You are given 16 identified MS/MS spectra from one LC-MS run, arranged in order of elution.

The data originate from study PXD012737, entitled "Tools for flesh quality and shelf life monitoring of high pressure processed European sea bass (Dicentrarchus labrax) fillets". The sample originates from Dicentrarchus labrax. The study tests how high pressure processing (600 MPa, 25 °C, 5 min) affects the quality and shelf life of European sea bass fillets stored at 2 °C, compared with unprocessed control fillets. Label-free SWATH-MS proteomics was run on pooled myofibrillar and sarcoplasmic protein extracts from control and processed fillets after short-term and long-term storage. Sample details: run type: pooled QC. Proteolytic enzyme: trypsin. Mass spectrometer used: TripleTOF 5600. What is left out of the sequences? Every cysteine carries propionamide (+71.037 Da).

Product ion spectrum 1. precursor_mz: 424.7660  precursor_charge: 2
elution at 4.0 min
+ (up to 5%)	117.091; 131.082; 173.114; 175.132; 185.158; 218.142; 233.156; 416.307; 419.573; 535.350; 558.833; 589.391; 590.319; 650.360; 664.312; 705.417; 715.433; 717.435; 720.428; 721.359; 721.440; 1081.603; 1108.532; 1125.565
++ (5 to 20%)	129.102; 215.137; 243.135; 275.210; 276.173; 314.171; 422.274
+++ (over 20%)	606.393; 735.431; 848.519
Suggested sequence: IEAIFKK
Probability: 0.99
Labelled peaks: 848.519 parent | 606.393 y5 | 735.431 y6 | 243.135 b2 | 215.137 a2 | 422.274 y3 | 129.102 y1-18 | 275.210 y2 | 314.171 b3 | 717.435 y6-18 | 535.350 y4

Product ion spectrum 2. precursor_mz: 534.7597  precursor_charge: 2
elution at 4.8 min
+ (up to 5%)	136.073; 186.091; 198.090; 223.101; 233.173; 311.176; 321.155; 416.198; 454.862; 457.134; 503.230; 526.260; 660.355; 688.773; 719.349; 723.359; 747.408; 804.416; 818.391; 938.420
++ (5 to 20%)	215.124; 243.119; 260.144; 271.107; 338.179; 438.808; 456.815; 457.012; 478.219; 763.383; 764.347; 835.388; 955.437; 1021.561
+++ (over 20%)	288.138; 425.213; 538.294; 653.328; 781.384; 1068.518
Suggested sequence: LCQDLSYR
Probability: 0.99
Labelled peaks: 781.384 y6 | 1068.518 parent | 653.328 y5 | 288.138 b2 | 538.294 y4 | 425.213 y3 | 478.219 y7^2+ | 260.144 a2 | 955.437 y7 | 764.347 y6-17 | 763.383 y6-18 | 338.179 y2 | 321.155 y2-17 | 416.198 b3 | 938.420 y7-17 | 136.073 imm Y

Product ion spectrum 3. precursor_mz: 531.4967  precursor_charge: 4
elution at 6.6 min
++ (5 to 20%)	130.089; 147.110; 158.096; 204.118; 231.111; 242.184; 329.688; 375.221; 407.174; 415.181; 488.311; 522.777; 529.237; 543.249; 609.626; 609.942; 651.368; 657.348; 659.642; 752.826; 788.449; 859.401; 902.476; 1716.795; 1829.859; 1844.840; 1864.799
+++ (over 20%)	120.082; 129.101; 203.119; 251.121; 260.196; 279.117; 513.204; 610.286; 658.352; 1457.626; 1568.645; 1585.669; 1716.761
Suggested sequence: FMQASEDHM(+15.99)KNHYLDLK
Probability: 0.99
Labelled peaks: 260.196 y2 | 251.121 a2 | 120.082 imm F | 279.117 b2 | 129.101 y1-18 | 1716.795 y14 | 529.237 internal-HYLD | 1844.840 y15 | 130.089 y1-17 | 147.110 y1 | 488.311 y4 | 651.368 y5 | 407.174 b3 | 242.184 y2-18 | 902.476 y7 | 375.221 y3

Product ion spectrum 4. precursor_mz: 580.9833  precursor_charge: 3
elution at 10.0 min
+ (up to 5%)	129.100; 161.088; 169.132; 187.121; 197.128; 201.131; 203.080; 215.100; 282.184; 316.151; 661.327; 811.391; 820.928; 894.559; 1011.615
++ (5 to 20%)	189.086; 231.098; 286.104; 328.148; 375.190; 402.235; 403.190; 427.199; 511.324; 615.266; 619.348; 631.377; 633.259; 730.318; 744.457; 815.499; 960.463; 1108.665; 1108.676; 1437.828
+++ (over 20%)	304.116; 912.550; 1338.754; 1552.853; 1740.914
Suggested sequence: TSDVTEPVPALTKPGTK
Probability: 0.99
Labelled peaks: 912.550 y9 | 1552.853 y15 | 304.116 b3 | 1338.754 y13 | 402.235 y4 | 815.499 y8 | 1108.676 y11 | 1437.828 y14 | 189.086 b2 | 615.266 b6-18 | 744.457 y7 | 631.377 y6 | 231.098 internal-TE | 286.104 b3-18 | 511.324 internal-PALTK | 730.318 b7 | 328.148 internal-TEP | 316.151 internal-DVT | 1011.615 y10 | 169.132 internal-PV-28 | 197.128 internal-PV | 811.391 b8-18

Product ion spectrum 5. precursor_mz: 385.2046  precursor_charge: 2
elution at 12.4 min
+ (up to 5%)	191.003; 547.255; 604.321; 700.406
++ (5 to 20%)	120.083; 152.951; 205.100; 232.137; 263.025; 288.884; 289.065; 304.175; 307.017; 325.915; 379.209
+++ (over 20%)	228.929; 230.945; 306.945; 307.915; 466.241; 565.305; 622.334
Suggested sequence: FGVSFGR
Probability: 0.99
Labelled peaks: 622.334 y6 | 466.241 y4 | 565.305 y5 | 379.209 y3 | 205.100 b2 | 120.083 imm F | 232.137 y2 | 604.321 y6-18

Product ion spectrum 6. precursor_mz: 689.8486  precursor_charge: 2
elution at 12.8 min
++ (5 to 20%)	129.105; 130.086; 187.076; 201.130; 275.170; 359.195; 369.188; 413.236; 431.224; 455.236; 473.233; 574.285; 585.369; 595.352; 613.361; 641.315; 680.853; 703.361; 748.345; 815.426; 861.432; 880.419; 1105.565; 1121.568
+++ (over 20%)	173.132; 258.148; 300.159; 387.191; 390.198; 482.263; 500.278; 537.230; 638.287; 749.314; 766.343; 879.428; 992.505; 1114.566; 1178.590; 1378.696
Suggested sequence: AEVSLLSQTECK
Probability: 0.85
Next best: AEVSLLQSTECK (confidence 0.05)
Two adjacent residues could be the other way round.
Labelled peaks for the first candidate: 766.343 y6 | 879.428 y7 | 1378.696 parent | 992.505 y8 | 1178.590 y10 | 500.278 b5 | 300.159 b3 | 749.314 y6-17 | 482.263 b5-18 | 387.191 b4 | 595.352 b6-18 | 613.361 b6 | 359.195 a4 | 748.345 y6-18 | 680.853 parent-18^2+ | 129.105 y1-18 | 861.432 y7-18 | 130.086 y1-17

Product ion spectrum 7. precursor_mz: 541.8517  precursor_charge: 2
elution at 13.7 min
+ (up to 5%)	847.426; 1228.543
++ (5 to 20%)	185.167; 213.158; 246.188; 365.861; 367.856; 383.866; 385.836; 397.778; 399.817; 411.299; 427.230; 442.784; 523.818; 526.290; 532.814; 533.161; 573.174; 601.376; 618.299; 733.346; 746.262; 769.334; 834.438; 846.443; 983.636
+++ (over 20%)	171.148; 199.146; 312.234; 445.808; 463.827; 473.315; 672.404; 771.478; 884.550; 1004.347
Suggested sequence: VVLVAQAGVVK
Probability: 0.99
Labelled peaks: 884.550 y9 | 672.404 y7 | 771.478 y8 | 199.146 b2 | 312.234 b3 | 473.315 y5 | 171.148 a2 | 442.784 y9^2+ | 411.299 b4 | 601.376 y6 | 983.636 y10

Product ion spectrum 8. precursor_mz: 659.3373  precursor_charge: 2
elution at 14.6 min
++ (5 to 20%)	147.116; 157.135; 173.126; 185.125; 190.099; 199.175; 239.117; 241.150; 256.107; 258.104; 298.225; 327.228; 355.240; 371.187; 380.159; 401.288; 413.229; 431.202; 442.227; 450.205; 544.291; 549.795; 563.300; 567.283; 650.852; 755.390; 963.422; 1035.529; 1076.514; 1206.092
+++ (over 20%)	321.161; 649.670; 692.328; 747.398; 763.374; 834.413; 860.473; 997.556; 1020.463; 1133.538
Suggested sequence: AIIGEAAELECK
Probability: 0.99
Labelled peaks: 1020.463 y9 | 1133.538 y10 | 834.413 y7 | 321.161 y2 | 763.374 y6 | 692.328 y5 | 450.205 y3 | 157.135 a2 | 355.240 b4 | 567.283 y10^2+ | 563.300 y4 | 755.390 b8 | 147.116 y1

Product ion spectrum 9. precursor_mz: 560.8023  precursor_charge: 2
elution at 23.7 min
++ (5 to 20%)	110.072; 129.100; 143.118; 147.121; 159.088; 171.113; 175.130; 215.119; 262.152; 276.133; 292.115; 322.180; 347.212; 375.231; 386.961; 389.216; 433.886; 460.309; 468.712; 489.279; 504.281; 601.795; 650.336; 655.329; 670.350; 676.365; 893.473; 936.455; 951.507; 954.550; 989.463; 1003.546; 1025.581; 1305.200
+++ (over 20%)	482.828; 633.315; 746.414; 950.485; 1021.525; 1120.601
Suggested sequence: VAGFLEELSR
Probability: 0.99
Labelled peaks: 950.485 y8 | 1120.601 parent | 746.414 y6 | 633.315 y5 | 1021.525 y9 | 504.281 y4 | 143.118 a2 | 893.473 y7 | 276.133 internal-AGF | 375.231 y3 | 171.113 b2 | 389.216 internal-AGFL | 262.152 y2

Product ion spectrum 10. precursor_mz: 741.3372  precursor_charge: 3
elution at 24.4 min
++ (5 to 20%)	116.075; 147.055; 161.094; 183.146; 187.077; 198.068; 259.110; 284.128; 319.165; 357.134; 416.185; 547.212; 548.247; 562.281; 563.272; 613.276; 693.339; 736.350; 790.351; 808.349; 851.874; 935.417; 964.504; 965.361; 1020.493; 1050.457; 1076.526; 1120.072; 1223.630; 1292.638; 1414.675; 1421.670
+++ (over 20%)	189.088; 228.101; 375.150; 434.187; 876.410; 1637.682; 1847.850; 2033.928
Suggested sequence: STGEPISEEEIDELMKDGDK
Probability: 0.90
Labelled peaks: 1847.850 y16 | 2033.928 y18 | 189.088 b2 | 228.101 b3-18 | 375.150 b4 | 434.187 y4 | 319.165 y3 | 1050.457 y9 | 416.185 y4-18 | 161.094 a2 | 357.134 b4-18 | 562.281 y5 | 1421.670 y12

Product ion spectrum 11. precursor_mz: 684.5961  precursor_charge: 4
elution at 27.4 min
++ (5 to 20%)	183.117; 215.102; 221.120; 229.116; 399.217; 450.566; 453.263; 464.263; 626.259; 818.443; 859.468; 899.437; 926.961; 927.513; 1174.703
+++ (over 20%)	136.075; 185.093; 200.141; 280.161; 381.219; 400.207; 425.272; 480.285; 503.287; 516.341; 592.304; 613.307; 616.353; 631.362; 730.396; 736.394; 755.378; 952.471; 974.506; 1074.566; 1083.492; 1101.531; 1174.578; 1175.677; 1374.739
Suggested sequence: NLVHQYQSMYPSLTVDVEDQLKK
Probability: 0.90
Labelled peaks: 736.394 y13^2+ | 136.075 imm Y | 974.506 y8 | 755.378 b6 | 952.471 b8-18 | 1374.739 y12 | 200.141 a2 | 516.341 y4 | 592.304 b5 | 1101.531 b9 | 1083.492 b9-18 | 631.362 y5 | 859.468 y7 | 399.217 internal-PSLT | 215.102 internal-VD | 229.116 internal-VE | 464.263 b4 | 926.961 y16^2+

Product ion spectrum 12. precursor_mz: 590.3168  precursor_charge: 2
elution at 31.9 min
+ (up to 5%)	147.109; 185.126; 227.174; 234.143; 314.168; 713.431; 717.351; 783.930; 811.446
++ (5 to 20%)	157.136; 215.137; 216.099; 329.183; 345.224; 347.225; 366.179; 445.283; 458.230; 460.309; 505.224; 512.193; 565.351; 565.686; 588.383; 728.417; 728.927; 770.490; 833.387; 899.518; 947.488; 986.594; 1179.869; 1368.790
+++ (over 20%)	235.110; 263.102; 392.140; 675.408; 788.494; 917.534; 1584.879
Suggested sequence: DFEISQLLSK
Probability: 0.99
Labelled peaks: 235.110 a2 | 675.408 y6 | 917.534 y8 | 788.494 y7 | 392.140 b3 | 263.102 b2 | 347.225 y3 | 460.309 y4 | 329.183 internal-ISQ | 588.383 y5 | 216.099 internal-SQ | 505.224 b4 | 770.490 y7-18 | 899.518 y8-18 | 227.174 internal-LL | 234.143 y2

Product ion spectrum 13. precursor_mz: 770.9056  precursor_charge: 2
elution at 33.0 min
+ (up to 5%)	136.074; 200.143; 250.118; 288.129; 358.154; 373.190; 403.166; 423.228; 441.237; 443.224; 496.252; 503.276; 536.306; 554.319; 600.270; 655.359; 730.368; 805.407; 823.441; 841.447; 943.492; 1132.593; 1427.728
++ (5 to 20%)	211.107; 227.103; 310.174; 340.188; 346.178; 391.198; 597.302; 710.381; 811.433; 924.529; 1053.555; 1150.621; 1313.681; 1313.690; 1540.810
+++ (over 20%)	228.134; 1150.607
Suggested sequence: INYPEITLTWYK
Probability: 0.99
Labelled peaks: 228.134 b2 | 811.433 y6 | 391.198 b3 | 1313.681 y10 | 1540.810 parent | 924.529 y7 | 597.302 y4 | 1150.621 y9 | 1053.555 y8 | 710.381 y5 | 211.107 b2-17 | 227.103 internal-PE | 310.174 y2 | 340.188 internal-PEI | 496.252 y3 | 554.319 internal-PEITL | 1427.728 y11 | 441.237 internal-PEIT | 136.074 imm Y | 600.270 b5-17 | 200.143 a2 | 1132.593 y9-18 | 373.190 b3-18 | 730.368 b6

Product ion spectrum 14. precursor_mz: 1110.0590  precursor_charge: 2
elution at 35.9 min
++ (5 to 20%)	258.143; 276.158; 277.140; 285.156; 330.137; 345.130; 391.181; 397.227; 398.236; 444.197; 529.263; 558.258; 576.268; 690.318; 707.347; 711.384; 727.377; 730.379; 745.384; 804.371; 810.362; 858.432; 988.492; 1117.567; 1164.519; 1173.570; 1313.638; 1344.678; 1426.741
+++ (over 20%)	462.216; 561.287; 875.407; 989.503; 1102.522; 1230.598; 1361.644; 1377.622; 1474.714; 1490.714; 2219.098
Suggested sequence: LGINM(+15.99)TVLMGANIANEVADEK
Probability: 0.98
Labelled peaks: 1230.598 y12 | 2219.098 parent | 875.407 y8 | 1361.644 y13 | 1474.714 y14 | 462.216 y4 | 1102.522 y10 | 989.503 b9 | 561.287 y5 | 804.371 y7 | 727.377 b7-18 | 745.384 b7 | 276.158 y2 | 391.181 y3 | 398.236 b4 | 988.492 y9 | 1173.570 y11 | 258.143 y2-18 | 1344.678 b13 | 690.318 y6 | 285.156 internal-GIN | 1117.567 b11

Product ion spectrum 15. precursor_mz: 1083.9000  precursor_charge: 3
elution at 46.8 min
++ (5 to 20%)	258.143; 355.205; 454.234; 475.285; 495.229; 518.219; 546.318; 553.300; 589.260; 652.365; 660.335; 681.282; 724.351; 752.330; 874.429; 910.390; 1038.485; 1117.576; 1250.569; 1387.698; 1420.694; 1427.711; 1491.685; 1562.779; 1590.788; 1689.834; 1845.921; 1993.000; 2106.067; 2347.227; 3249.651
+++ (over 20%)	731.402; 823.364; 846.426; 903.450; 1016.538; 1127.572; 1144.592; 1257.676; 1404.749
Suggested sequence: YPSFGEAASKPDGLAVVGVFLQIGDANASLQK
Probability: 0.98
Labelled peaks: 903.450 y9 | 1016.538 y10 | 1144.592 y11 | 1404.749 y13 | 1257.676 y12 | 1127.572 y11-17 | 846.426 y8 | 823.364 b8 | 731.402 y7 | 475.285 y4 | 1993.000 b20 | 1038.485 b10 | 752.330 b7 | 910.390 b9 | 546.318 y5 | 1845.921 b19 | 1590.788 b16 | 681.282 b6 | 3249.651 parent | 1117.576 b22^2+ | 2347.227 b23 | 2106.067 b21 | 553.300 internal-PDGLAV | 1420.694 b14 | 1491.685 b15 | 1562.779 a16 | 1250.569 b12 | 258.143 y2-17 | 1689.834 b17 | 589.260 internal-PSFGEA | 518.219 internal-PSFGE | 495.229 b4 | 1387.698 y13-17

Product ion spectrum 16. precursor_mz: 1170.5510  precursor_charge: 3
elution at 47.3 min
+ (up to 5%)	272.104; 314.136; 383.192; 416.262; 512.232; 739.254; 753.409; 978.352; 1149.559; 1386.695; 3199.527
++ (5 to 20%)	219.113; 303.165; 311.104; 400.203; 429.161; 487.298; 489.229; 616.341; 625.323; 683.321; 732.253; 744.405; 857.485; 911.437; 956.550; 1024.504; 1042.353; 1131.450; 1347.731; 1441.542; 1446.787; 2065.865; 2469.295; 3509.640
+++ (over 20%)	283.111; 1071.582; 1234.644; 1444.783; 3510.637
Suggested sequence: M(+15.99)YPTDDCEPCKPGEVELPLYDVIQEALQR
Probability: 0.99
Labelled peaks: 1444.783 y12 | 283.111 a2 | 1234.644 y10 | 1071.582 y9 | 3510.637 parent iso1 | 400.203 internal-PCK | 1042.353 b8 | 857.485 y7 | 956.550 y8 | 732.253 internal-PTDDCE | 311.104 b2 | 429.161 internal-PTDD | 744.405 y6 | 487.298 y4 | 1347.731 y11 | 616.341 y5 | 3509.640 parent | 625.323 internal-PGEVEL | 2065.865 b17 | 683.321 internal-PCKPGE | 1441.542 b11 | 512.232 internal-PGEVE | 739.254 b6 | 416.262 y3 | 3199.527 y27 | 383.192 internal-PGEV | 314.136 internal-PTD | 978.352 b8-64